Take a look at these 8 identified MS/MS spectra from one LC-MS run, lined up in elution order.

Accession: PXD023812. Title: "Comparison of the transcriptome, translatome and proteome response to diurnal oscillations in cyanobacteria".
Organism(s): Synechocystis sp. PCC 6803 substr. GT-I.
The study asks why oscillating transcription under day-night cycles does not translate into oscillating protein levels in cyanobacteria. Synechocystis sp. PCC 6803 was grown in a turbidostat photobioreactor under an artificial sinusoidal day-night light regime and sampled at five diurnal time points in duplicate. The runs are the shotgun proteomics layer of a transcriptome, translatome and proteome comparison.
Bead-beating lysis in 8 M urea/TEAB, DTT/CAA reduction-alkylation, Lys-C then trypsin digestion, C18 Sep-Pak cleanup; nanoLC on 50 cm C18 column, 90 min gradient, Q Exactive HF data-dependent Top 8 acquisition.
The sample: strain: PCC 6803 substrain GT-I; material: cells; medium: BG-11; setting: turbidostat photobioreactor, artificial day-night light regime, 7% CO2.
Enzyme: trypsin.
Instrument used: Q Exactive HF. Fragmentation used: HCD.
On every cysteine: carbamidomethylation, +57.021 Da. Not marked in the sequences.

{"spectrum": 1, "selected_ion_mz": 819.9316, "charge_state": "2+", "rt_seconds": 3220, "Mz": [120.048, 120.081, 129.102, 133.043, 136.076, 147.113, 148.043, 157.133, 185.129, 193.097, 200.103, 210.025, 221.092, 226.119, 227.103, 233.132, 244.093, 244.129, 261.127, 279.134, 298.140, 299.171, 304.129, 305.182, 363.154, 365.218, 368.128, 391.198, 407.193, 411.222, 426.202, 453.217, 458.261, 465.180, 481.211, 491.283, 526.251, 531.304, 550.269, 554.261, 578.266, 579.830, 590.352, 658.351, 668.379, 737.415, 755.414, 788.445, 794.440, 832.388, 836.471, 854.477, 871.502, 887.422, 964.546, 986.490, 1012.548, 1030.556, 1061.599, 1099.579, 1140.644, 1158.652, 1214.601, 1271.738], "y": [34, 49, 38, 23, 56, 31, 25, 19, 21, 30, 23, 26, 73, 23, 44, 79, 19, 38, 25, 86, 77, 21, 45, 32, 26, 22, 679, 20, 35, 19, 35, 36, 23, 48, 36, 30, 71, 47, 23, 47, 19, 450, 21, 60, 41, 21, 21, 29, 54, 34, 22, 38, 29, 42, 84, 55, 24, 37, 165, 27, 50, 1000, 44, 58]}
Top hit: GYM[Oxidation]IPPGLGFVSVSAK
Chance of being right: 0.99
Close rivals: -
From protein: Soluble hydrogenase 42 kD subunit (sll1559, P74281)
Peak identities: {"120.081": "immonium F", "129.102": "y_1-H2O", "136.076": "immonium Y", "147.113": "y_1", "193.097": "a_2", "221.092": "b_2", "233.132": "int(M[Oxidation]I-CO)", "261.127": "int(M[Oxidation]I)", "304.129": "b_3-CH4SO", "305.182": "y_3", "365.218": "int(IPPG)", "368.128": "b_3", "391.198": "int(GFVS)", "453.217": "a_4", "481.211": "b_4", "491.283": "y_5", "531.304": "y_11^2", "550.269": "a_5", "578.266": "b_5", "579.830": "y_12^2", "590.352": "y_6", "737.415": "y_7", "794.440": "y_8", "964.546": "y_10", "1061.599": "y_11", "1140.644": "y_12-H2O", "1158.652": "y_12", "1271.738": "y_13"}

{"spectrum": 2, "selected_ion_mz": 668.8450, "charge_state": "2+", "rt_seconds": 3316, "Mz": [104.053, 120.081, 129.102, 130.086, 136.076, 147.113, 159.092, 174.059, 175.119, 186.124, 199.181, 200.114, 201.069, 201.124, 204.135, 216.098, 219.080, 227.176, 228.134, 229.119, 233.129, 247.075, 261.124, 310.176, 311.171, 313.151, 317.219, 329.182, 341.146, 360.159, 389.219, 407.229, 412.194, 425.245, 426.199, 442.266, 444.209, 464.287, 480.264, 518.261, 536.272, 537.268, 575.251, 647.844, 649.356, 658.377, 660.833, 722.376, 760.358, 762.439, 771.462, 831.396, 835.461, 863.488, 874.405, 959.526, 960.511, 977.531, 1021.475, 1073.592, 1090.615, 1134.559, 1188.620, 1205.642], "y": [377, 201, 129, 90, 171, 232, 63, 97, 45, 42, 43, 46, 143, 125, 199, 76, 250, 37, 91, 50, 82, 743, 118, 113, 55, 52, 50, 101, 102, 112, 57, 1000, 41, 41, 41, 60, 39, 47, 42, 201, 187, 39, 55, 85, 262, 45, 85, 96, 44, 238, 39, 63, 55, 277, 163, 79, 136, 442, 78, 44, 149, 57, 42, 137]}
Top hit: MDINTLLEPYK
Chance of being right: 0.99
Close rivals: -
From protein: tetrahydrofolate synthase (folC, P73842)
Peak identities: {"104.053": "immonium M", "129.102": "y_1-H2O", "130.086": "y_1-NH3", "136.076": "immonium Y", "147.113": "y_1", "199.181": "int(LL-CO)", "201.124": "int(DI-CO)", "216.098": "int(NT)", "219.080": "a_2", "227.176": "int(LL)", "228.134": "int(IN)", "229.119": "int(DI)", "233.129": "int(PY-CO)", "247.075": "b_2", "261.124": "int(PY)", "310.176": "y_2", "311.171": "int(INT-H2O)", "329.182": "int(INT)", "360.159": "b_3", "389.219": "y_3-H2O", "407.229": "y_3", "442.266": "int(INTL)", "444.209": "int(DINT)", "480.264": "y_8-H2O^2", "518.261": "y_4-H2O", "536.272": "y_4", "575.251": "b_5", "649.356": "y_5", "762.439": "y_6", "863.488": "y_7", "959.526": "y_8-H2O", "960.511": "y_8-NH3", "977.531": "y_8", "1073.592": "y_9-NH3", "1090.615": "y_9", "1188.620": "y_10-NH3", "1205.642": "y_10"}

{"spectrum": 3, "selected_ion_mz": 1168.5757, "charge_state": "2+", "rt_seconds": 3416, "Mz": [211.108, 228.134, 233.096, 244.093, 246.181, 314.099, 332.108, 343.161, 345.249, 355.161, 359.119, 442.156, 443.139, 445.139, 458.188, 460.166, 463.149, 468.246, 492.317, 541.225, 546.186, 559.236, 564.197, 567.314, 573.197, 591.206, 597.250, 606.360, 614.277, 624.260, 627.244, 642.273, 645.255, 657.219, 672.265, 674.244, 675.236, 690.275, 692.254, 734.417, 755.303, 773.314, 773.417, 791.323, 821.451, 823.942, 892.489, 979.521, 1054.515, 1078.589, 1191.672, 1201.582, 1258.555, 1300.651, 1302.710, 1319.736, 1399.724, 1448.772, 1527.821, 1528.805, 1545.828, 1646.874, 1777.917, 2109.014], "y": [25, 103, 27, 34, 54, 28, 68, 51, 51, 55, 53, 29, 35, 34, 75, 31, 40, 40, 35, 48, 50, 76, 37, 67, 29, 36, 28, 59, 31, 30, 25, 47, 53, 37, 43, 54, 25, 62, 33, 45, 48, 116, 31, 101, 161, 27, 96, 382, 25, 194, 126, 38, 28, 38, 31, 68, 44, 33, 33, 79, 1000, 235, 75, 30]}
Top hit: VQDDTMTPEQLVSASQNFVVK
Chance of being right: 0.99
Close rivals: -
From protein: Exopolysaccharide export protein (epsB, P72877)
Peak identities: {"211.108": "b_2-NH3", "228.134": "b_2", "233.096": "int(TM)", "244.093": "int(QD)", "246.181": "y_2", "314.099": "int(DDT-H2O)", "332.108": "int(DDT)", "343.161": "b_3", "345.249": "y_3", "355.161": "int(PEQ)", "359.119": "int(QDD)", "458.188": "b_4", "460.166": "int(QDDT)", "463.149": "int(DDTM)", "468.246": "int(PEQL)", "492.317": "y_4", "541.225": "b_5-H2O", "559.236": "b_5", "567.314": "int(PEQLV)", "606.360": "y_5", "672.265": "b_6-H2O", "690.275": "b_6", "734.417": "y_6", "773.314": "b_7-H2O", "773.417": "y_14^2", "791.323": "b_7", "821.451": "y_7", "823.942": "y_15^2", "892.489": "y_8", "979.521": "y_9", "1078.589": "y_10", "1191.672": "y_11", "1258.555": "b_11", "1302.710": "y_12-NH3", "1319.736": "y_12", "1448.772": "y_13", "1527.821": "y_14-H2O", "1528.805": "y_14-NH3", "1545.828": "y_14", "1646.874": "y_15", "1777.917": "y_16", "2109.014": "y_19"}

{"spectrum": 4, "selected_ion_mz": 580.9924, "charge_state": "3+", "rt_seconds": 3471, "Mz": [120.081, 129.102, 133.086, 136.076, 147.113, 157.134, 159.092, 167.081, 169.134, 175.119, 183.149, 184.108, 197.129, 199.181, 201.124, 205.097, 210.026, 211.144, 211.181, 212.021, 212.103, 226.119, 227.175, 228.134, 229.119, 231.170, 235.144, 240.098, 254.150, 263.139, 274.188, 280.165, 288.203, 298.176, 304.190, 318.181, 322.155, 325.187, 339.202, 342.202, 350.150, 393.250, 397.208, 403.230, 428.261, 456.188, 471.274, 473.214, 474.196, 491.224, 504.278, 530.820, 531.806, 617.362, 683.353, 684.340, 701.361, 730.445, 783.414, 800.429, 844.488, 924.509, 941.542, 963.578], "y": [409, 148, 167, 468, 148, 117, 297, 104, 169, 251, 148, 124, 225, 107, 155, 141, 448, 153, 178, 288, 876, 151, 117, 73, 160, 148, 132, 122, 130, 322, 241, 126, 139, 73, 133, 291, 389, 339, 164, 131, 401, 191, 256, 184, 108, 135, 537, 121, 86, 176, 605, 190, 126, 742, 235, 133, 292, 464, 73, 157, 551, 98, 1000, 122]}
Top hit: QQFSPLVPNIITEVR
Chance of being right: 0.99
Close rivals: -
From protein: Slr0670 protein (slr0670, P72937)
Peak identities: {"120.081": "immonium F", "169.134": "int(VP-CO)", "175.119": "y_1", "183.149": "int(PL-CO)", "184.108": "int(PN-CO)", "197.129": "int(VP)", "199.181": "int(II-CO)", "201.124": "int(EV-CO)", "211.144": "int(PL)", "212.103": "int(PN)", "227.175": "int(II)", "228.134": "int(NI)", "229.119": "int(EV)", "240.098": "b_2-NH3", "274.188": "y_2", "280.165": "int(SPL-H2O)", "298.176": "int(SPL)", "325.187": "int(PNI)", "403.230": "y_3", "471.274": "y_8^2", "473.214": "b_4-H2O", "474.196": "b_4-NH3", "491.224": "b_4", "504.278": "y_4", "617.362": "y_5", "683.353": "b_6-H2O", "684.340": "b_6-NH3", "701.361": "b_6", "730.445": "y_6", "800.429": "b_7", "844.488": "y_7", "924.509": "y_8-NH3", "941.542": "y_8"}

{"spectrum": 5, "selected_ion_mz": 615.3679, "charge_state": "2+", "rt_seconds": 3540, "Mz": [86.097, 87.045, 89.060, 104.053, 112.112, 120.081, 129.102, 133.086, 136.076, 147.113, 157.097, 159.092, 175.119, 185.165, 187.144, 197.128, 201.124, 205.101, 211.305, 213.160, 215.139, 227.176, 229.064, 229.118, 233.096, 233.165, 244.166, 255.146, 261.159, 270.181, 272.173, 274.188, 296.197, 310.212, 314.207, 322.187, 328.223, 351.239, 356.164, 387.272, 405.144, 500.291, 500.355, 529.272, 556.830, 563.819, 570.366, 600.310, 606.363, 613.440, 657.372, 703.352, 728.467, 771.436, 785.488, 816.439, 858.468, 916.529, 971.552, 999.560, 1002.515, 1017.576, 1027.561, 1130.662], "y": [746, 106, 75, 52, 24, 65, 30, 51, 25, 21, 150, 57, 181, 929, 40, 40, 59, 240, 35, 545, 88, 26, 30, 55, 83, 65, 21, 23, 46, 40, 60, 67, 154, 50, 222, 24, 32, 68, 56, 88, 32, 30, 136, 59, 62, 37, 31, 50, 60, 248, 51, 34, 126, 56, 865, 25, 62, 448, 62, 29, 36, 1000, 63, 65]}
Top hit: VLTMGDILLVR
Chance of being right: 0.99
Close rivals: -
From protein: Uncharacterized transporter sll0640 (sll0640, P72958)
Peak identities: {"86.097": "immonium L/I", "104.053": "immonium M", "175.119": "y_1", "185.165": "a_2", "187.144": "int(LT-CO)", "197.128": "int(LT-H2O)", "201.124": "int(DI-CO)", "205.101": "int(TM-CO)", "213.160": "b_2", "215.139": "int(LT)", "227.176": "int(IL)", "229.118": "int(DI)", "233.096": "int(TM)", "274.188": "y_2", "296.197": "b_3-H2O", "314.207": "b_3", "387.272": "y_3", "405.144": "int(TMGD)", "500.291": "y_9-H2O^2", "500.355": "y_4", "556.830": "y_10-H2O^2", "606.363": "parent-H2O^2", "613.440": "y_5", "728.467": "y_6", "785.488": "y_7", "916.529": "y_8", "999.560": "y_9-H2O", "1017.576": "y_9", "1130.662": "y_10"}

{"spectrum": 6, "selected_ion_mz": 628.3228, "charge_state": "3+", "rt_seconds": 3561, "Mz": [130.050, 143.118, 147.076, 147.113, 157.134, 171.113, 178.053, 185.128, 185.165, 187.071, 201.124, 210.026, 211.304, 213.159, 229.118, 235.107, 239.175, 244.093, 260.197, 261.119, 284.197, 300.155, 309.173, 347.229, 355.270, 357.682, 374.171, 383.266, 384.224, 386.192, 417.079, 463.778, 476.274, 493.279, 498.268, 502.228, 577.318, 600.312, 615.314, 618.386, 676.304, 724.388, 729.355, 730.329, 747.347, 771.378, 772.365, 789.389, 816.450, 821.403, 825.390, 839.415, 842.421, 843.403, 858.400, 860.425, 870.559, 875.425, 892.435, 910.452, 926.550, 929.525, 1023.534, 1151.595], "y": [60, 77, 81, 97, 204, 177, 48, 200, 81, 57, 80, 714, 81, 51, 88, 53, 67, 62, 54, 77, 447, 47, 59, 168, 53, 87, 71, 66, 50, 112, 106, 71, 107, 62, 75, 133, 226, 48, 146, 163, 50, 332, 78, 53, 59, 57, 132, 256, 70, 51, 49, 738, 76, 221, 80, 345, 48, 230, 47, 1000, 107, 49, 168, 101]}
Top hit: LAAQNFSGAIADFTESIK
Chance of being right: 0.99
Close rivals: -
From protein: Mitochondrial outer membrane 72K protein (mom72, P72802)
Peak identities: {"147.113": "y_1", "157.134": "a_2", "185.128": "b_2", "187.071": "int(AD)", "201.124": "int(SI)", "235.107": "int(FS)", "260.197": "y_2", "300.155": "int(IAD)", "347.229": "y_3", "384.224": "b_4", "476.274": "y_4", "498.268": "b_5", "577.318": "y_5", "724.388": "y_6", "771.378": "b_8-H2O", "772.365": "b_8-NH3", "789.389": "b_8", "821.403": "y_7-H2O", "839.415": "y_7", "842.421": "b_9-H2O", "843.403": "b_9-NH3", "860.425": "b_9", "892.435": "y_8-H2O", "910.452": "y_8", "1023.534": "y_9", "1151.595": "y_11"}

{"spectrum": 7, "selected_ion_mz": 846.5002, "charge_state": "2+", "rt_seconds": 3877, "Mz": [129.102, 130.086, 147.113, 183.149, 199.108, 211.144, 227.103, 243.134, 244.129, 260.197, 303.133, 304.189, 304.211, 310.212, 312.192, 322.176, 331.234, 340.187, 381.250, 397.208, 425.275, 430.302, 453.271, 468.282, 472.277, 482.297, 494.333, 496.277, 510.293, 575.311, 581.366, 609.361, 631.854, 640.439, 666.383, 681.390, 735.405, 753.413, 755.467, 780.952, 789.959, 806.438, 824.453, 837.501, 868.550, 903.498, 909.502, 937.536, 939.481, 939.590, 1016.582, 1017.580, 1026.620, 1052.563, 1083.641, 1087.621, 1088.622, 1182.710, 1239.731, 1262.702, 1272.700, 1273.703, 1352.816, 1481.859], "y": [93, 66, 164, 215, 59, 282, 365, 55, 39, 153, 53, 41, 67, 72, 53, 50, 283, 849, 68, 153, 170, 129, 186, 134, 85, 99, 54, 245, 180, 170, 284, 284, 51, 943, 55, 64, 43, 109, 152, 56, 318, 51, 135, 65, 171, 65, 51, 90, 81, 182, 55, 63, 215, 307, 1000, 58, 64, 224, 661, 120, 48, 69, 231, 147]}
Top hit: LPELGVGSALDPLVALK
Chance of being right: 0.99
Close rivals: -
From protein: Nuclease SbcCD subunit D (sbcD, Q55661)
Peak identities: {"129.102": "y_1-H2O", "130.086": "y_1-NH3", "147.113": "y_1", "183.149": "a_2", "199.108": "int(PE-CO)", "211.144": "b_2", "227.103": "int(PE)", "243.134": "int(EL)", "244.129": "int(VGS)", "260.197": "y_2", "310.212": "int(PLV)", "312.192": "a_3", "322.176": "b_3-H2O", "331.234": "y_3", "340.187": "b_3", "381.250": "int(PLVA)", "397.208": "int(PELG)", "425.275": "a_4", "430.302": "y_4", "453.271": "b_4", "482.297": "a_5", "494.333": "int(PLVAL)", "496.277": "int(PELGV)", "510.293": "b_5", "581.366": "a_6", "609.361": "b_6", "640.439": "y_6", "666.383": "b_7", "735.405": "b_8-H2O", "753.413": "b_8", "755.467": "y_7", "780.952": "y_16-H2O^2", "789.959": "y_16^2", "806.438": "b_9-H2O", "824.453": "b_9", "837.501": "parent-H2O^2", "868.550": "y_8", "937.536": "b_10", "939.590": "y_9", "1026.620": "y_10", "1052.563": "b_11", "1083.641": "y_11", "1182.710": "y_12", "1239.731": "y_13", "1262.702": "b_13", "1352.816": "y_14", "1481.859": "y_15"}
Likely co-fragmented peptide: ATGSTGQALLELLEMR (2+, m/z 845.45): y_7 903.498, y_8 1016.582, y_9 1087.621, y_11 1272.700

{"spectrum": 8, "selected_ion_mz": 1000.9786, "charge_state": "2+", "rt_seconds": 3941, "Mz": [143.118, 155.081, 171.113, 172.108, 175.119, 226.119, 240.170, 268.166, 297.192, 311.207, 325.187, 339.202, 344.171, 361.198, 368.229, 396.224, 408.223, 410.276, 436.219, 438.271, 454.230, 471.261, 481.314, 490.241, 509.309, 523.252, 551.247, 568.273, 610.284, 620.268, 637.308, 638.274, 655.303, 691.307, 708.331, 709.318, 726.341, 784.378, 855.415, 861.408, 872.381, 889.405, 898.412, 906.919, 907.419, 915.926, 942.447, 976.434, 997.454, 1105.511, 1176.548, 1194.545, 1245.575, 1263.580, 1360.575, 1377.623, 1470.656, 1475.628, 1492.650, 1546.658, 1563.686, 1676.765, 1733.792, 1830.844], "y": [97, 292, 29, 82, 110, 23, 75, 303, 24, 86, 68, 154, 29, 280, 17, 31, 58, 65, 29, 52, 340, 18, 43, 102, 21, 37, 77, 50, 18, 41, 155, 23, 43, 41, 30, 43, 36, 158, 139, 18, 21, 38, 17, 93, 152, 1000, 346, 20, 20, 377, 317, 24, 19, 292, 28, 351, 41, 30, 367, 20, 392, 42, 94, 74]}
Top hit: GIPGLADNSAYSAFFEWR
Chance of being right: 0.99
Close rivals: -
From protein: Glutathione S-transferase (gst1, P74665)
Peak identities: {"143.118": "a_2", "155.081": "int(PG)", "171.113": "b_2", "175.119": "y_1", "240.170": "a_3", "268.166": "b_3", "297.192": "a_4", "325.187": "b_4", "339.202": "int(PGLA)", "344.171": "y_2-NH3", "361.198": "y_2", "410.276": "a_5", "438.271": "b_5", "454.230": "int(PGLAD)", "481.314": "a_6", "490.241": "y_3", "509.309": "b_6", "568.273": "int(PGLADN)", "637.308": "y_4", "784.378": "y_5", "855.415": "y_6", "906.919": "y_16-H2O^2", "907.419": "y_16-NH3^2", "915.926": "y_16^2", "942.447": "y_7", "1105.511": "y_8", "1176.548": "y_9", "1245.575": "y_10-H2O", "1263.580": "y_10", "1377.623": "y_11", "1475.628": "y_12-NH3", "1492.650": "y_12", "1546.658": "y_13-NH3", "1563.686": "y_13", "1676.765": "y_14", "1733.792": "y_15", "1830.844": "y_16"}